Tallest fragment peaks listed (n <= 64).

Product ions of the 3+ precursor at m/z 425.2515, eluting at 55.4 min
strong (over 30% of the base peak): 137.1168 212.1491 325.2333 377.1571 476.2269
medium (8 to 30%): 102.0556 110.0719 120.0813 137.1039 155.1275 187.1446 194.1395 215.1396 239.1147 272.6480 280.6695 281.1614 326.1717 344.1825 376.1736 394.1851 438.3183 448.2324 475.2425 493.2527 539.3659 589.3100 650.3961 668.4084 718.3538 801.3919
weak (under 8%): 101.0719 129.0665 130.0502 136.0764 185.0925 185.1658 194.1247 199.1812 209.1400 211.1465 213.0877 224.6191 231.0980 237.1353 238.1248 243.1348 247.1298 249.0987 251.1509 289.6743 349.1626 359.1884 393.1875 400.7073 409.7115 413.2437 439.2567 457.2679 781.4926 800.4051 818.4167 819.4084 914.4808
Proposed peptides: {"QQHVIETLIGK(+8)": "99%"}
Chemical formula: C50[13C]6H96N14[15N]2O17; Calculated mass: 1272.7281 Da; Mass error: +3.6 ppm; Cleavages seen: 8 of 10; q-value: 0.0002; Source protein: T-complex protein 1 subunit epsilon (CCT5, P48643); Organism: Homo sapiens
Labelled peaks:
  155.13 y1
  212.15 y2
  325.23 y3
  438.32 y4
  539.37 y5
  668.41 y6
  781.49 y7
  394.19 b3
  493.25 b4
  247.13 b4²⁺
  137.12 y1-H2O
  194.14 y2-H2O
  211.15 y4-NH3²⁺
  650.40 y6-H2O
  239.11 b2-H2O
  376.17 b3-H2O
  377.16 b3-NH3
  475.24 b4-H2O
  476.23 b4-NH3
  238.12 b4-H2O²⁺
  589.31 b5-NH3
  718.35 b6-NH3
  359.19 b6-H2O²⁺
  818.42 b7-H2O
  819.41 b7-NH3
  409.71 b7-H2O²⁺
  101.07 a1
  187.14 int TL-CO
  209.14 int HV-CO
  213.09 int ET-H2O
  215.14 int TL
  231.10 int ET
  237.14 int HV
  243.13 int IE
  326.17 int IET-H2O
  344.18 int IET
  457.27 int IETL
  102.06 imm. E
  110.07 imm. H

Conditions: The biological source of the sample is Homo sapiens. Experimental condition: strain: SNU-16; material: cells; health: stomach cancer; fraction: fraction 6. The sample was digested using trypsin. Peptides were fragmented with HCD and the spectra were recorded on Q Exactive.